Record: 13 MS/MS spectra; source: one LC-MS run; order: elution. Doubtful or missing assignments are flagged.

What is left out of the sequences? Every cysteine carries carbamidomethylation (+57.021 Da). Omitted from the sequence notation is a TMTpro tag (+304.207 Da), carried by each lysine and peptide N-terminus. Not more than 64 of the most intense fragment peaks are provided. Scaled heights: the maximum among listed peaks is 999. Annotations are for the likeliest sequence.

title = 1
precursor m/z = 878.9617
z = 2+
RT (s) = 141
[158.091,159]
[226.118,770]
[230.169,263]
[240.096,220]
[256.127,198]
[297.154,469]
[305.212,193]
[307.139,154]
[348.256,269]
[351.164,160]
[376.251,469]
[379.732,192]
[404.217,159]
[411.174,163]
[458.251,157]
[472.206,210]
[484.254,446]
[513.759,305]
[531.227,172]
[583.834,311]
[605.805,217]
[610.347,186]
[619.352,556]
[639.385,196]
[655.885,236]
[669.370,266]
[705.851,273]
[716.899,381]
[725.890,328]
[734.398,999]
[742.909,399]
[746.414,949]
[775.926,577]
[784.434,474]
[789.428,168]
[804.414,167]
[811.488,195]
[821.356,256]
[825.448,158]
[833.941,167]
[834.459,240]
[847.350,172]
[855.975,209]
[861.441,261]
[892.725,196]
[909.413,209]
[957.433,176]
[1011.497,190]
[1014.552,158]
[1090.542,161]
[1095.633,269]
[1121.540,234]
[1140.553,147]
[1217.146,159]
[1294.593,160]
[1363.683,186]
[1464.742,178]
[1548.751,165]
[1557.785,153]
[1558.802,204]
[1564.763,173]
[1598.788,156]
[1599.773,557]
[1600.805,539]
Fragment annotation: 746.414: y7; 861.441: y8 +D; 1090.542: y11 +TGA; 376.251: b1 +A; 825.448: b5; 1011.497: b7 +AD; 158.091: y1-NH3; 1121.540: b8-H2O; 348.256: a1; 639.385: a3; 305.212: whole tag
Assignment: AYQTGADQASITAR 70% / none of these 30%
Precursor neutral mass: 1755.909 Da

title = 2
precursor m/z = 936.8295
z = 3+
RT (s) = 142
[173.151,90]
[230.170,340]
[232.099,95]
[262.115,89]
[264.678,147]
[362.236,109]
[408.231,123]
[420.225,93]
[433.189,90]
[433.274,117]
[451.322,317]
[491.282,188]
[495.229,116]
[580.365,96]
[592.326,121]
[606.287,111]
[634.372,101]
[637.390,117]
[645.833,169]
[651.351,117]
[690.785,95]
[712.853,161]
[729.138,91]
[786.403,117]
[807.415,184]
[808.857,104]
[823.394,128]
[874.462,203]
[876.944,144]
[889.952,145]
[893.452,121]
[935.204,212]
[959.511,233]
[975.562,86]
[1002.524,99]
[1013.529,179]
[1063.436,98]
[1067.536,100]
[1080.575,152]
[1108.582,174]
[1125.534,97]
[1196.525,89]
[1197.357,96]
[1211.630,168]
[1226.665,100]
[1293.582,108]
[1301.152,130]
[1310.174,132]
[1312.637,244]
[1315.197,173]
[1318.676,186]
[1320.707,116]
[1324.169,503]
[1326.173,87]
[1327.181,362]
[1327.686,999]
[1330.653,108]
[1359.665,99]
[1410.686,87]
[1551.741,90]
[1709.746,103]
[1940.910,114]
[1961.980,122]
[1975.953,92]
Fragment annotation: 451.322: y1 +K; 580.365: y2 +E; 637.390: y3 +G; 1226.665: y10; 889.952: y16^2; 1080.575: y20^2; 362.236: b1 +G; 491.282: b2 +E; 592.326: b3 +T; 874.462: b7; 876.944: b16^2; 1002.524: b19^2 +PPG; 959.511: y17-NH3^2; 1013.529: b8-NH3; 1312.637: b11-NH3; 420.225: internal PPGPA
Assignment: GETGPAGRP[+15.9949]GEVGPP[+15.9949]GPPGPAGEK 40% / GETGPAGRP[+15.9949]GEVGPPGPP[+15.9949]GPAGEK 25% / none of these 35%
The fragments leave the site open.
Precursor neutral mass: 2807.467 Da

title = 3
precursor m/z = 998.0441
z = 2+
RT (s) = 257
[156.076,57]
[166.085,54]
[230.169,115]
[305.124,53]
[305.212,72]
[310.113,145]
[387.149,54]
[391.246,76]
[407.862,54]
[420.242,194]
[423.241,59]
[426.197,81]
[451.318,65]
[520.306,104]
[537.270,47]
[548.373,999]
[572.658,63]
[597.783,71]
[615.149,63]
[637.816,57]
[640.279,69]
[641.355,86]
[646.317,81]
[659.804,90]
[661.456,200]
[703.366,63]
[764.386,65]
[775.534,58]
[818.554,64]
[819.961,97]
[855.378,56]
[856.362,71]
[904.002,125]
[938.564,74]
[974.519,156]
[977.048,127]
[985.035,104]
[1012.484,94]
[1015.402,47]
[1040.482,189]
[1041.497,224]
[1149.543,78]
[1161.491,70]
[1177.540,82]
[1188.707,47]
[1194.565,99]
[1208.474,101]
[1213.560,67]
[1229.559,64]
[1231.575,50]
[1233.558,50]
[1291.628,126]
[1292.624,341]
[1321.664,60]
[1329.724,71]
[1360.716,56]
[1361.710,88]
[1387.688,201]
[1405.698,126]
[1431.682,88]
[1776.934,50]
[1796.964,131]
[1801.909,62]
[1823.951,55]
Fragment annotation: 451.318: y1 +K; 548.373: y2 +P; 661.456: y3 +I; 420.242: b1 +D; 1040.482: b6; 1177.540: b7 +H; 520.306: a2; 1012.484: a6; 1149.543: a7; 305.212: whole tag
Assignment: DQTDFEHRIPK via the M+1 peak 90%
Modifications: only the fixed ones
Formula: C76[13C]14H142N20[15N]4O26
Calculated mass: 1993.0878 Da
Share of listed intensity explained: 31%
Precursor neutral mass: 1994.074 Da (M+1 peak)
Order not fixed by the main ion series: Q2-E6

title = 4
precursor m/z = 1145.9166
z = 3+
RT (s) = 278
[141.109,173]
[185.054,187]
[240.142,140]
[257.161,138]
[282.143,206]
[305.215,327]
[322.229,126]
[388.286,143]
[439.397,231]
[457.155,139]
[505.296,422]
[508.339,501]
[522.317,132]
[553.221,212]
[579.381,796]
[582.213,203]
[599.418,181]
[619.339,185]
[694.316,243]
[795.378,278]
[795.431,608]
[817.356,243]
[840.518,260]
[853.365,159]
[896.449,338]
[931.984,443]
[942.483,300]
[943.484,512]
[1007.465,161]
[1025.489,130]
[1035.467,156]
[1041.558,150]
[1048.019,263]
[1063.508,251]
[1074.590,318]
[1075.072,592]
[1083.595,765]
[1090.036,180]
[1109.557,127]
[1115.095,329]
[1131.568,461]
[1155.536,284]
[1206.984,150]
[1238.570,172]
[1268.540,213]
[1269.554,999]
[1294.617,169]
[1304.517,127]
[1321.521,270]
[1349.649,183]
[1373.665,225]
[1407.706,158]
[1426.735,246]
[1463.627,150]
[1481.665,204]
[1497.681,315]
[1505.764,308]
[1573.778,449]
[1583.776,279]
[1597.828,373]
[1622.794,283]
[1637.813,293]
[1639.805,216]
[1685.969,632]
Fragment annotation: 508.339: y2 +GK; 579.381: y3 +A; 1083.595: y14^2; 505.296: b2 +EA; 619.339: b3 +N; 896.449: b5 +NY; 1025.489: b6 +E; 1269.554: b8 +ED; 1505.764: y11-NH3; 1074.590: y14-H2O^2; 1463.627: b10-NH3; 305.215: whole tag
Assignment: EANNYEEDPNKPTSWTENQAGK via the M+1 peak 80% / none of these 20%
Precursor neutral mass: 3434.728 Da (M+1 peak)

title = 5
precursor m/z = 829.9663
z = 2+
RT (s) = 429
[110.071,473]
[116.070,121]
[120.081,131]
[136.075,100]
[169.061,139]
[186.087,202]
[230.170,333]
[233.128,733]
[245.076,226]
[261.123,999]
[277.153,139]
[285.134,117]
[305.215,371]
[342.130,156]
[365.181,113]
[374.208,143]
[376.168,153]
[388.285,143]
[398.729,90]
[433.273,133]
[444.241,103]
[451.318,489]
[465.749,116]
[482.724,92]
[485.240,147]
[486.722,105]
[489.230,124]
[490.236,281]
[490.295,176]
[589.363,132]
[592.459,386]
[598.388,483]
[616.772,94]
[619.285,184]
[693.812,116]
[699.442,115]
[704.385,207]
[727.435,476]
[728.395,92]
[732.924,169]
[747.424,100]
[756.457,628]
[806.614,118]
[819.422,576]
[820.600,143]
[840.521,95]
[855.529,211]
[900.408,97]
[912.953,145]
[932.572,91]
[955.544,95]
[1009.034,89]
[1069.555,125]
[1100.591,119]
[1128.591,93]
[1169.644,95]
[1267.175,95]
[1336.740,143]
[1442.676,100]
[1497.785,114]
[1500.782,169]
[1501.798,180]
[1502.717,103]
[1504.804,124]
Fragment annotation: 598.388: y2 +KF; 727.435: y3 +E; 840.521: y4 +I; 955.544: y5 +D; 1169.644: y7 +VD; 433.273: b1 +Q; 490.295: b2 +G; 589.363: b3 +V; 704.385: b4 +D; 819.422: b5 +D; 747.424: b8^2 +IEK; 120.081: F immonium; 305.215: whole tag
Assignment: QGVDDIEKF 99%
Modifications: only the fixed ones
Formula: C62[13C]14H121N13[15N]4O23
Calculated mass: 1657.9172 Da
Share of listed intensity explained: 24%
Precursor neutral mass: 1657.918 Da
Termini: one end was not made by the enzyme
Order not fixed by the main ion series: none

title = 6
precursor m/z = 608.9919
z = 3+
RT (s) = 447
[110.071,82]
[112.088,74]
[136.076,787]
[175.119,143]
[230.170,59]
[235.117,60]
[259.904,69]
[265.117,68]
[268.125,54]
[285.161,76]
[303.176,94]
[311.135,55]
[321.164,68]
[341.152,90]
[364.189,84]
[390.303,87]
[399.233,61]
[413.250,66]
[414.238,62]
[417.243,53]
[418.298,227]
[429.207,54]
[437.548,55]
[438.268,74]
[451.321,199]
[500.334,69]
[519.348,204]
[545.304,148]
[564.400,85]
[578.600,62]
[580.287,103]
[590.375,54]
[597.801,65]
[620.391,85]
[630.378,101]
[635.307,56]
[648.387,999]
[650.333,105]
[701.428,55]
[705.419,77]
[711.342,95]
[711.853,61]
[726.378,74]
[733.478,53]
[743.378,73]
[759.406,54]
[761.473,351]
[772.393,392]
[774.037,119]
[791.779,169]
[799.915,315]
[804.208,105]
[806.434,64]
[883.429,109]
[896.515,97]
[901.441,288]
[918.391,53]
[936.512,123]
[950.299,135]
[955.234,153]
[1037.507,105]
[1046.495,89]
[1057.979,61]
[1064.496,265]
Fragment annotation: 175.119: y1 +R; 303.176: y2 +Q; 545.304: y4 +EI; 772.393: y7 +GT[-18.0106]S; 901.441: y8 +E; 1064.496: y9 +Y; 418.298: b1 +I; 519.348: b2 +T; 648.387: b3 +E; 761.473: b4 +I; 399.233: y3-NH3; 883.429: y8-H2O; 1046.495: y9-H2O; 580.287: y10-H2O^2; 630.378: b3-H2O; 390.303: a1; 620.391: a3; 733.478: a4; 112.088: R-NH3 immonium; 136.076: Y immonium
Assignment: ITEIYEGT[-18.0106]SEIQR 50% / ITEIYEGTS[-18.0106]EIQR 40% / none of these 10%
The fragments leave the site open.
Precursor neutral mass: 1823.954 Da

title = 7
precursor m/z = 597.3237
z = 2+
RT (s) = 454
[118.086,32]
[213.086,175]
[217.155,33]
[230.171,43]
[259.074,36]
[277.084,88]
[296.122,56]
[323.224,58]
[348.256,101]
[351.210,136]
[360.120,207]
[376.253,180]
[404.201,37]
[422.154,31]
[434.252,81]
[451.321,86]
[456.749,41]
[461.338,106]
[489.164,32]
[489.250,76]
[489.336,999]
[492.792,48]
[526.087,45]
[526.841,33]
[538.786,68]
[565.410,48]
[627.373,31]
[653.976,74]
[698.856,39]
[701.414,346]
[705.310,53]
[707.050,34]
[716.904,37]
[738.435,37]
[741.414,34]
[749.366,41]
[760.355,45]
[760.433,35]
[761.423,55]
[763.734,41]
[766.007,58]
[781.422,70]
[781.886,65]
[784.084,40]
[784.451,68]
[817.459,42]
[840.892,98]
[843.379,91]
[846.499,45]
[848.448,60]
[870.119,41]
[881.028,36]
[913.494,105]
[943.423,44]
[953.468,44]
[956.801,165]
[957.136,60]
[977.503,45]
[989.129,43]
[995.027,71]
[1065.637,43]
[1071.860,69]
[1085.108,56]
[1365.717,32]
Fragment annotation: 118.086: y1 +V; 217.155: y2 +V; 705.310: y6; 376.253: b1 +A; 489.336: b2 +L; 701.414: b4 +PD; 848.448: b5 +M[+15.9949]; 977.503: b6 +E; 784.451: b5-CH4SO; 913.494: b6-CH4SO; 348.256: a1; 461.338: a2; 360.120: internal PDM[+15.9949]; 489.164: internal PDM[+15.9949]E
Assignment: ALPDM[+15.9949]EVV 99%
Modifications: oxidation on M5
Formula: C46[13C]7H89N9[15N]2O17S
Calculated mass: 1192.6334 Da
Share of listed intensity explained: 45%
Precursor neutral mass: 1192.633 Da
Termini: one end was not made by the enzyme
Order not fixed by the main ion series: P3-D4

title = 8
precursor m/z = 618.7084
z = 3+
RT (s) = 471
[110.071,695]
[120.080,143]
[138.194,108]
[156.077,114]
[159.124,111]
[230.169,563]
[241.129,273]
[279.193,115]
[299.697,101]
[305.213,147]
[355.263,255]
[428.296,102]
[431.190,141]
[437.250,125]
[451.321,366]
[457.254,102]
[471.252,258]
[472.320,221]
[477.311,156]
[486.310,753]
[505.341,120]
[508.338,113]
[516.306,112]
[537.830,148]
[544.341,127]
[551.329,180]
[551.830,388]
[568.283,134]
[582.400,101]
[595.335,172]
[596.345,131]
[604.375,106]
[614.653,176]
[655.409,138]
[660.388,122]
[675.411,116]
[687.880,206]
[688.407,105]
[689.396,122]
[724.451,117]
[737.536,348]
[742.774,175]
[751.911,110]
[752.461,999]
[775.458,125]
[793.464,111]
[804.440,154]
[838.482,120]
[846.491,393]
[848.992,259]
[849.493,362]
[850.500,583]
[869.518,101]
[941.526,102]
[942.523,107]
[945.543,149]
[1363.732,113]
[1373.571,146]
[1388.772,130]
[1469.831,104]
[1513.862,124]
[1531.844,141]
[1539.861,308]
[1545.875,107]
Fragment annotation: 451.321: y1 +K; 299.697: y2^2 +F; 655.409: y3 +G; 752.461: y4 +P; 486.310: b3^2 +KFS; 551.830: b4^2 +M; 120.080: F immonium; 305.213: whole tag
Assignment: KFSMPGFK 98%
Modifications: only the fixed ones
Formula: C69[13C]21H143N13[15N]6O19S
Calculated mass: 1853.1055 Da
Share of listed intensity explained: 23%
Precursor neutral mass: 1853.103 Da
Termini: one end was not made by the enzyme
Order not fixed by the main ion series: K1-S3

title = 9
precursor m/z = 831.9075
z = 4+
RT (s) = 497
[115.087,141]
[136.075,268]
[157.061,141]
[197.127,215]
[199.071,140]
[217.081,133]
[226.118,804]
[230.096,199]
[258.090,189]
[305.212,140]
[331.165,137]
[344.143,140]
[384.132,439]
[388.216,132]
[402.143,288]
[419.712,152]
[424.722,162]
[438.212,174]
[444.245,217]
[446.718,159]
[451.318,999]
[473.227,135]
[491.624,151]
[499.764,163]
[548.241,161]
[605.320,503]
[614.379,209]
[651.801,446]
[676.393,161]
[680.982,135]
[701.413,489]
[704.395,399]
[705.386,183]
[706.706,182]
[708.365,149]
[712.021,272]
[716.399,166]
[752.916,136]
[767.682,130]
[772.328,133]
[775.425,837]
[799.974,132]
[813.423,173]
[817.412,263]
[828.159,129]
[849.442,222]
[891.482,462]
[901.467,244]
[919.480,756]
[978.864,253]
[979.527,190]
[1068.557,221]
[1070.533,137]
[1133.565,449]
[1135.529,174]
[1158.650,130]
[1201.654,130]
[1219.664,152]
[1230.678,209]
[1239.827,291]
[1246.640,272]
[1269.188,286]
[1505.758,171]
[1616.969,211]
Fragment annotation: 451.318: y1 +K; 614.379: y2 +Y; 701.413: y3 +S; 1133.565: y7; 1246.640: y8 +I; 605.320: b3 +NEG; 704.395: b4 +V; 775.425: b5 +A; 919.480: b7 +GS; 813.423: y4-NH3; 901.467: b7-H2O; 676.393: a4; 891.482: a7; 402.143: internal GSPC; 136.075: Y immonium; 305.212: whole tag
Assignment: NEGVAGSPCGSLMEGTPQISSEESYK via the M+2 peak 90%
Modifications: only the fixed ones
Formula: C127[13C]14H226N32[15N]4O51S2
Calculated mass: 3321.5990 Da
Share of listed intensity explained: 41%
Precursor neutral mass: 3323.601 Da (M+2 peak)
Order not fixed by the main ion series: N1-G3, G6-S7, P8-Q18, S20-E23

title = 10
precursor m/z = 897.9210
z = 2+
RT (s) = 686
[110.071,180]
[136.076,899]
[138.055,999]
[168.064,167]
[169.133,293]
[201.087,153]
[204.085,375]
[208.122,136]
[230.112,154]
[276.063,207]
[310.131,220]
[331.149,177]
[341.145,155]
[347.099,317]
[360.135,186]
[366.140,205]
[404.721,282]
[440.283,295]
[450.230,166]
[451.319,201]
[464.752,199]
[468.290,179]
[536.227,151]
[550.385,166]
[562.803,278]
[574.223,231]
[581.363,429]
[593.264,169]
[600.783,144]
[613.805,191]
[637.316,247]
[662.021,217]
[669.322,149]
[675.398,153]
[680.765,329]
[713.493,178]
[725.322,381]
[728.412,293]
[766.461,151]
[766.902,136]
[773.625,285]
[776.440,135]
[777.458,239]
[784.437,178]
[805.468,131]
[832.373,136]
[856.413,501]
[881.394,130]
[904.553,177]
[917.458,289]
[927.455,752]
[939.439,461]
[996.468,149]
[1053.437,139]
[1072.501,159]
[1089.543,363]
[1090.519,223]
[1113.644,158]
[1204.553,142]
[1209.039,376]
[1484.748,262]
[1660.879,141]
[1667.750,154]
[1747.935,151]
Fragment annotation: 939.439: y8; 581.363: b2 +YL; 856.413: b4 +CD; 927.455: b5 +A; 1090.519: b6 +Y; 1072.501: b6-H2O; 440.283: a1; 347.099: internal CDA; 360.135: internal QCA; 136.076: Y immonium
Assignment: YLCDAYQCADVI 50% / none of these 50%
Precursor neutral mass: 1793.827 Da

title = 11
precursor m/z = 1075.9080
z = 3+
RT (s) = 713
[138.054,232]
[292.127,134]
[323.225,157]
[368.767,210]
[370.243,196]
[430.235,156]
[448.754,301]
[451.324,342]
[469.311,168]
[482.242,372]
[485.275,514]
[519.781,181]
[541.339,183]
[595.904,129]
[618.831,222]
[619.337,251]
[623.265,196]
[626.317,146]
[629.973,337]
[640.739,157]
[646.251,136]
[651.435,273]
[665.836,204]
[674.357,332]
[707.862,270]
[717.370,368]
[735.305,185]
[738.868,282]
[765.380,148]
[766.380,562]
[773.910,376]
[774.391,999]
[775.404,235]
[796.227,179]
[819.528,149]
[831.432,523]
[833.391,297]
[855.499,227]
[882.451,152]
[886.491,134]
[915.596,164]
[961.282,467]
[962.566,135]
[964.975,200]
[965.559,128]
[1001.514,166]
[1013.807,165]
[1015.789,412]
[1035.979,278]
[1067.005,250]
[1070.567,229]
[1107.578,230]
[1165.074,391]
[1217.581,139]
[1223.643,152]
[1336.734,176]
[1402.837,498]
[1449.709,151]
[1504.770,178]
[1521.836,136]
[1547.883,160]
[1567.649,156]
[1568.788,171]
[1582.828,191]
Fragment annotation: 451.324: y1 +K; 651.435: y3 +SL; 965.559: y6 +EGQ; 1223.643: y8 +EE; 1336.734: y9 +L; 541.339: b2 +HV; 674.357: b9^2; 738.868: b10^2 +E; 774.391: b11^2 +A; 773.910: y11-NH3^2; 519.781: b7-NH3^2; 665.836: b9-NH3^2; 765.380: b11-H2O^2
Assignment: HVREAASYQ[+0.9840]EALARLEEEGQSLK via the M+2 peak 40% / none of these 60%
Precursor neutral mass: 3224.702 Da (M+2 peak)

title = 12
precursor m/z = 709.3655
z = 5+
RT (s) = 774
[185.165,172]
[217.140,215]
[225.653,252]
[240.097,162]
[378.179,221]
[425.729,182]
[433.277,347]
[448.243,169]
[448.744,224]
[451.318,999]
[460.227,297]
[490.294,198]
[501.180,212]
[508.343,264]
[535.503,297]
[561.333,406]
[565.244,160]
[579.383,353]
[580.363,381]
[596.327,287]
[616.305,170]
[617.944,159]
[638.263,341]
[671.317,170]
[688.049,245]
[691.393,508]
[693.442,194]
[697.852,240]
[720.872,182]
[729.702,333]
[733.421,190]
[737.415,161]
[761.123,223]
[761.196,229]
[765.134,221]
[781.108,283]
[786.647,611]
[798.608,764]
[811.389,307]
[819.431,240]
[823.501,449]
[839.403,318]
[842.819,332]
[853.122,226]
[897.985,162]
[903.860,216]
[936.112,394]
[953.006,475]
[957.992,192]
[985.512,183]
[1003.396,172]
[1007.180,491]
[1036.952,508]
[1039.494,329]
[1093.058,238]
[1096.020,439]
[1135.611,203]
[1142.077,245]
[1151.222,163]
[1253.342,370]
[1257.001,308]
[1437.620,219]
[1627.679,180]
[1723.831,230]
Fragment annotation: 451.318: y1 +K; 580.363: y2 +E; 693.442: y3 +L; 433.277: b1 +Q; 561.333: b2 +Q; 1039.494: b14^2; 1096.020: b15-H2O^2
Assignment: QQQLEQEQ[+0.9840]FHAFEEMIRNQELEK via the M+1 peak 20% / QQQLEQ[+0.9840]EQFHAFEEMIRNQELEK via the M+1 peak 15% / QQQLEQEQFHAFEEMIRNQELEK via the M+2 peak 10% / QQQ[+0.9840]LEQEQFHAFEEMIRNQELEK via the M+1 peak 10% / none of these 45%
The 1 Da shift has two readings: isotope or deamidation.
Precursor neutral mass: 3541.791 Da (M+1 peak)

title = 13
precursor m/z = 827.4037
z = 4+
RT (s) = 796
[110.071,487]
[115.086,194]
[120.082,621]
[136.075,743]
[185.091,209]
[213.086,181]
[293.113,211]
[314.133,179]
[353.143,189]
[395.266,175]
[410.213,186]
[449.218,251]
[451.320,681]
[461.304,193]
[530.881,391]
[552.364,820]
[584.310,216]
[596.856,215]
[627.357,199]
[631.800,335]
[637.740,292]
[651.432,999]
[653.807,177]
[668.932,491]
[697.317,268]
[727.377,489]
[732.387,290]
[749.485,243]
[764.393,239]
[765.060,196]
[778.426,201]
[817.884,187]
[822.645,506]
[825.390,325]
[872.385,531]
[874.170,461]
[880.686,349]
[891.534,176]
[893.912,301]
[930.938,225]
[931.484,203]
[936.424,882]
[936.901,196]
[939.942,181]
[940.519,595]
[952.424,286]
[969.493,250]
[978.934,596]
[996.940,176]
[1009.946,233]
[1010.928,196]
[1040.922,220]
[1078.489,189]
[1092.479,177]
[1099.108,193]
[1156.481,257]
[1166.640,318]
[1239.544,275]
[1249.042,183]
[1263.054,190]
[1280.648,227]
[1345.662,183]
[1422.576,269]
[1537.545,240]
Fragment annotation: 451.320: y1 +K; 552.364: y2 +T; 651.432: y3 +V; 727.377: b4; 936.424: b14^2; 1009.946: b15^2 +F; 822.645: p-NH3^4; 110.071: H immonium; 120.082: F immonium; 136.075: Y immonium
Assignment: GSMFYDEDGDLAHEFYEETIVTK via the M+2 peak 85% / none of these 15%
Modifications: only the fixed ones
Formula: C136[13C]14H220N28[15N]4O49S
Calculated mass: 3303.5779 Da
Share of listed intensity explained: 32%
Precursor neutral mass: 3305.586 Da (M+2 peak)
Order not fixed by the main ion series: G1-F4, Y5-E14, Y16-I20

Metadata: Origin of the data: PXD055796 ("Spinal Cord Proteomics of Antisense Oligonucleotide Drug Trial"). The sample was obtained from Homo sapiens. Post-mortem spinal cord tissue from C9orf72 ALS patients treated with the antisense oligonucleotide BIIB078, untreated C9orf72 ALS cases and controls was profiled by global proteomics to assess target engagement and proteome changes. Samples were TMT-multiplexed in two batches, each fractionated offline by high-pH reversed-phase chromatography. Sample conditions: run type: fraction series; material: spinal cord tissue; extract: high-pH reversed-phase peptide fraction; fraction: 58. Digestion was done with trypsin. The spectra come from Orbitrap Astral, and fragmentation was by HCD.